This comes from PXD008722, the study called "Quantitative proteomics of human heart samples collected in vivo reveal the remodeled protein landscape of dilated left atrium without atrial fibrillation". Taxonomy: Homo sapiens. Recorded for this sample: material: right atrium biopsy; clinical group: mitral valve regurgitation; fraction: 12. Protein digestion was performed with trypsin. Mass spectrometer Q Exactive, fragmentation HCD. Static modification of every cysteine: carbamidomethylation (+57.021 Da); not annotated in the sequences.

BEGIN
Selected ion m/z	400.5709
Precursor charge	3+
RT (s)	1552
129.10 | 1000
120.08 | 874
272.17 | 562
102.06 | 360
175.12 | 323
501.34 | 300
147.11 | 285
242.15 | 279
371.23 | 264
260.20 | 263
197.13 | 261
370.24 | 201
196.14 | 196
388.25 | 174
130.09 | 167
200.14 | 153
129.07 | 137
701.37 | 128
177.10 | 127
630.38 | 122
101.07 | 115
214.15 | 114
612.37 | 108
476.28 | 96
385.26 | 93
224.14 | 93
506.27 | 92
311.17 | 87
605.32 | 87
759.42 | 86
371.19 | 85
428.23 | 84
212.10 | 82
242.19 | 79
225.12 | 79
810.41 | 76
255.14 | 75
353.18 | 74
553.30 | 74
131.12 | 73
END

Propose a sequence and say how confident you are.
AKLQEEIQLK [99%]

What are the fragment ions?
101.07,Q immonium
102.06,E immonium
129.10,y1-H2O
130.09,y1-NH3
147.11,y1
200.14,b2
242.19,y2-H2O
260.20,y2
353.18,internal LQE-H2O
370.24,y3-H2O
371.19,internal LQE
371.23,y3-NH3
388.25,y3
501.34,y4
553.30,b5-NH3
612.37,y5-H2O
630.38,y5
759.42,y6

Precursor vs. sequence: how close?
theoretical_mz=400.5713; error=-1.1 ppm.

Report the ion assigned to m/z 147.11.
m/z 147.11 is due to y1, that is, the last residue (K), charge 1+.

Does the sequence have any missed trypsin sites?
1, after K2.